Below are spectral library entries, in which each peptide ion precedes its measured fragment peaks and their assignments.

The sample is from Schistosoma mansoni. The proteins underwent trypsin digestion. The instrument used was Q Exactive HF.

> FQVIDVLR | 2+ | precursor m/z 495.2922
72.081, 63 (imm(V))
84.081, 19
86.097, 214 (imm(L/I))
87.055, 11
103.054, 10
110.071, 11
120.081, 888 (imm(F))
129.102, 23
136.075, 11
139.124, 14
158.092, 23 (y1-NH3)
165.102, 330
175.118, 141 (y1)
183.112, 12
185.165, 24 (int(VI-CO))
203.102, 28
213.159, 14 (int(VI))
242.081, 45
259.107, 116 (b2-NH3)
261.090, 22
271.176, 58 (y2-NH3)
276.133, 273 (b2)
288.202, 37 (y2)
328.185, 78 (int(VID))
344.926, 14
375.201, 15 (b3)
387.270, 309 (y3)
427.254, 13 (int(VIDV))
435.272, 10
485.272, 26 (y4-NH3)
502.297, 198 (y4)
504.259, 12
615.381, 513 (y5)
633.296, 28
696.437, 10 (y6-H2O)
697.424, 11 (y6-NH3)
714.449, 1000 (y6)
825.482, 203 (y7-NH3)
834.437, 12
842.506, 43 (y7)
Assignment confidence: 99%